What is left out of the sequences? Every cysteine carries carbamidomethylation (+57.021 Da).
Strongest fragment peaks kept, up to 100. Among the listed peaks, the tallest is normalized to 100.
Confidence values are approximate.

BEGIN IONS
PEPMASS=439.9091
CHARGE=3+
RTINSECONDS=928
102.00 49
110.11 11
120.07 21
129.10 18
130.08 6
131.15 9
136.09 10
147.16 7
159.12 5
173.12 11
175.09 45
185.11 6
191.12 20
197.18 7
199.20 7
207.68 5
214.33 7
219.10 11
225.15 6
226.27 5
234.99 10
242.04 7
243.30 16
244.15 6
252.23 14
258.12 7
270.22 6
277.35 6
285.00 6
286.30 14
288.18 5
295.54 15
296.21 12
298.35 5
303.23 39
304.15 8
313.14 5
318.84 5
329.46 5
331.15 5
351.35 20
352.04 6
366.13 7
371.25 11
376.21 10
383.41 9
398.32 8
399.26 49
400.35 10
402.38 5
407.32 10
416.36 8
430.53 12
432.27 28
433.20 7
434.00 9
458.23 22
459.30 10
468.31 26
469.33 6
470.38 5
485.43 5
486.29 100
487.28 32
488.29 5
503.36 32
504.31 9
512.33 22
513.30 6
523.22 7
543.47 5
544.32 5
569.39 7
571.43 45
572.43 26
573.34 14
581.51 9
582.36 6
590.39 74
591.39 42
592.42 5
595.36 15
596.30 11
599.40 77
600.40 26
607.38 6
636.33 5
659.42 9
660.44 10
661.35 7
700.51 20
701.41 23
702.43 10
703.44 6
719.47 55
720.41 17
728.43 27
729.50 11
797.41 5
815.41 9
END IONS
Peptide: RLESLESAEKR - near certain
Calculated mass: 1316.7048 Da
Mass error: +0.5 ppm
Bonds covered: 10 of 10
Order taken from the database: none
Peak labels:
y1: 175.09
y2: 303.23
y3: 432.27
y4: 503.36
y5: 590.39
y6: 719.47
y10^2: 581.51
b2: 270.22
b3: 399.26
b4: 486.29
b5: 599.40
b6: 728.43
b7: 815.41
b4-18: 468.31
b7-18: 797.41
a1: 129.10
a3: 371.25
b2-18 or y4^2: 252.23
prec-18^3: 434.00
b3 iso1: 400.35
y3 iso1: 433.20
b4 iso1: 487.28
y4 iso1: 504.31
b5 iso1: 600.40
y6 iso1: 720.41
b6 iso1: 729.50

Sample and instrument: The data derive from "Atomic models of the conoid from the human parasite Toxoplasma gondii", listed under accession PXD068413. The material is from Toxoplasma gondii. The protease used was trypsin. Instrument for these spectra: Orbitrap Eclipse. Fragments were measured at unit resolution, so match them within 0.5 m/z.